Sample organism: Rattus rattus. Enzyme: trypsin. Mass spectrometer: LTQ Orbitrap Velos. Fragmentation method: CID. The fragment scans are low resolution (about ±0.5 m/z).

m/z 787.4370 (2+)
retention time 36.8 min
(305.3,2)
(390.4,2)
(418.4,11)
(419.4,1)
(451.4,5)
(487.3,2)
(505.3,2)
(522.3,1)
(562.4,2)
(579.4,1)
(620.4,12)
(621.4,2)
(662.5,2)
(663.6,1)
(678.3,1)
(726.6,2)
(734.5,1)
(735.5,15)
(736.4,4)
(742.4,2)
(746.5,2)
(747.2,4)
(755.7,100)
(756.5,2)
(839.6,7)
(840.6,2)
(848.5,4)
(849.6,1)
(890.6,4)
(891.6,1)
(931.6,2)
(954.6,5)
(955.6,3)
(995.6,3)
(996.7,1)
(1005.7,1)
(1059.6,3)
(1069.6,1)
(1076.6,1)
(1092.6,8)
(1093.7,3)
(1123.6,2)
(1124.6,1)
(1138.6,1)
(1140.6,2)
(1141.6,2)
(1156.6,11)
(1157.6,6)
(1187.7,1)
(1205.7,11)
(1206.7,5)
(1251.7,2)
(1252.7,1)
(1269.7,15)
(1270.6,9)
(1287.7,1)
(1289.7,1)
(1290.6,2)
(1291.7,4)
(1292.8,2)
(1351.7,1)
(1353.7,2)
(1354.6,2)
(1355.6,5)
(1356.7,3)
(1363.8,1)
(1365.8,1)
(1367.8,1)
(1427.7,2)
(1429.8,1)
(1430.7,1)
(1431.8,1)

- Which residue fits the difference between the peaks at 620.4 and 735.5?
  The difference is 115.1, which corresponds to aspartate (D), residue mass 115.0.

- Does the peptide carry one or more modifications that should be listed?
  Yes, the peptide bears an iTRAQ 8-plex tag on the N-terminus, oxidation on M6 and an iTRAQ 8-plex tag on K8.

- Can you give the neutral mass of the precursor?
  1572.859 Da, which is the difference m/z − 1.00728 multiplied by 2.

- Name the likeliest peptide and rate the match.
  [iTRAQ8plex]-ISDDLM[Oxidation]QK[iTRAQ8plex] (0.99)

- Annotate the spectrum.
  390.4 a1, 418.4 b1, 419.4 b1 13C, 451.4 y1, 562.4 y2-NH3, 620.4 b3, 621.4 b3 13C, 735.5 b4, 736.4 b4 13C, 839.6 y4, 840.6 y4 13C, 848.5 b5, 849.6 b5 13C, 954.6 y5, 955.6 y5 13C, 995.6 b6, 996.7 b6 13C, 1123.6 b7, 1124.6 b7 13C, 1156.6 y7, 1157.6 y7 13C

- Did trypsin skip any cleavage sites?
  No missed cleavages.

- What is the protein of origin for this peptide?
  26S proteasome non-ATPase regulatory subunit 3 (Psmd3, A6HIT6, Rattus norvegicus), residues 183 to 190.